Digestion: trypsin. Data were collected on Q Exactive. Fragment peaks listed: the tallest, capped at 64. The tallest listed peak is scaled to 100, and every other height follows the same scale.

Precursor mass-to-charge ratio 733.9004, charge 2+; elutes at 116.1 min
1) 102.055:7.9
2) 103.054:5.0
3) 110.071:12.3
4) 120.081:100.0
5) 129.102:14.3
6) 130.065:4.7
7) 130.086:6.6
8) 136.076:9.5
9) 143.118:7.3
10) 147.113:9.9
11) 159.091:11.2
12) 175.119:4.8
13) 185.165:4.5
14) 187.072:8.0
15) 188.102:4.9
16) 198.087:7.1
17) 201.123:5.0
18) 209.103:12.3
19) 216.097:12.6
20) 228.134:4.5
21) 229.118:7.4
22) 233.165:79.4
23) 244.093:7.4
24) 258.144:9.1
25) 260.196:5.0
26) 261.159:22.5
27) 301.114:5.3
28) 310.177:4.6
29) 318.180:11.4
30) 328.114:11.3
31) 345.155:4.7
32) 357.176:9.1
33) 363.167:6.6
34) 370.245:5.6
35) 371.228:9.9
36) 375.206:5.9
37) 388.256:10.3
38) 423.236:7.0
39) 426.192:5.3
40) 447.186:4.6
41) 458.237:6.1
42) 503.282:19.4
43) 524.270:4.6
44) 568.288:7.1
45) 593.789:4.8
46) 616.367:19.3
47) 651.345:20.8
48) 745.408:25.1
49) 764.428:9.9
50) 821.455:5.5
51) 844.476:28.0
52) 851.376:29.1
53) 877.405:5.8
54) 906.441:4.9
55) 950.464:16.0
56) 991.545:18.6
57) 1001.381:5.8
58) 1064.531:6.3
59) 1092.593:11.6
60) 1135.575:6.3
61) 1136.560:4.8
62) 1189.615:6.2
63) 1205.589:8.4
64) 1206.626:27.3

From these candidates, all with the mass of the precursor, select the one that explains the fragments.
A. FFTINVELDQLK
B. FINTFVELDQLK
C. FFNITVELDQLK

Choose B, FINTFVELDQLK.

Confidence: secure, 99%
Matched peaks: 147.113 y1, 260.196 y2, 388.256 y3, 503.282 y4, 616.367 y5, 745.408 y6, 844.476 y7, 991.545 y8, 1092.593 y9, 1206.626 y10, 261.159 b2, 375.206 b3, 129.102 y1-H2O, 130.086 y1-NH3, 370.245 y3-H2O, 371.228 y3-NH3, 1189.615 y10-NH3, 458.237 b4-H2O, 233.165 a2, 188.102 internal NT-CO, 198.087 internal NT-H2O, 201.123 internal VE-CO, 216.097 internal NT, 228.134 internal IN, 229.118 internal VE, 244.093 internal DQ, 345.155 internal NTF-H2O, 357.176 internal LDQ, 363.167 internal NTF, 102.055 E immonium, 120.081 F immonium
Probable co-eluting peptide: HATIIDIGENAIVPDDFTEK/3 at m/z 733.37, with 209.103 b2, 423.236 b4, 524.270 y4, 651.345 b6, 764.428 b7, 821.455 b8, 851.376 y7, 1064.531 b10, 1135.575 b11